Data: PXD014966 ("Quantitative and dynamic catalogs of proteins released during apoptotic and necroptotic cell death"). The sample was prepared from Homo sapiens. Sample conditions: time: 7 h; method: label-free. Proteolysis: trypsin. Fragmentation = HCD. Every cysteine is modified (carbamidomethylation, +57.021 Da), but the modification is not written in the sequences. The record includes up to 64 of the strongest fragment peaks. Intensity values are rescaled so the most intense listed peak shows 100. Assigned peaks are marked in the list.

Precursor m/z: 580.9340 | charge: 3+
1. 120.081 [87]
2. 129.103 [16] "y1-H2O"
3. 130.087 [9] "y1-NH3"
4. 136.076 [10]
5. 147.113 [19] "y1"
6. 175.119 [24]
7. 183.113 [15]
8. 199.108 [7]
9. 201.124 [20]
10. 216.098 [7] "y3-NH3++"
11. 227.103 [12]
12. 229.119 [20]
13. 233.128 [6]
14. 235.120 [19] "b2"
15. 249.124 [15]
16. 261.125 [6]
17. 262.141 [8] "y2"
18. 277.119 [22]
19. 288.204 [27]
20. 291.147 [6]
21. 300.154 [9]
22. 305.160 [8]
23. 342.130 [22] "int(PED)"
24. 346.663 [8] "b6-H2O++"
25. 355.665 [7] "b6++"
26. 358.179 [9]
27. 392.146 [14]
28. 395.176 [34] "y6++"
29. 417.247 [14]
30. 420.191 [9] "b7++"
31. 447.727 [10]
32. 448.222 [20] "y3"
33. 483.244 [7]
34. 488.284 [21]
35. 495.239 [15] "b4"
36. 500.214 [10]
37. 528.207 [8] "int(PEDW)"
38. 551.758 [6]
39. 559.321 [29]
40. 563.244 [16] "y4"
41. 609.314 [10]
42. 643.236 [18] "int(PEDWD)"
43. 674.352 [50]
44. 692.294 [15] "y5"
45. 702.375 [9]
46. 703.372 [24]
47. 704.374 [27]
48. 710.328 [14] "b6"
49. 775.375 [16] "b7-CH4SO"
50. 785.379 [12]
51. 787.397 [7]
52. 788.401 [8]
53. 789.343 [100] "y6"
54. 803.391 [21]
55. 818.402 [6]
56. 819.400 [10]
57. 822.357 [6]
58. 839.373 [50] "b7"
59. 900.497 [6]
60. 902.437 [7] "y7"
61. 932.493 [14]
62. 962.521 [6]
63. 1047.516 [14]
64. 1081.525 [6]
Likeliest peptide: PHLM[Oxidation]SQELPEDWDK
Assignment confidence: very high
Mods: oxidation on M4
Molecular formula: C76H113N19O26S
Mass error: -1.3 ppm
Share of listed intensity explained: 40%
Protein: Protein disulfide-isomerase (P4HB, P07237)
Neutral mass: 1739.780 Da
Order not fixed by the main ion series: P1-H2, L3-M4, S5-Q6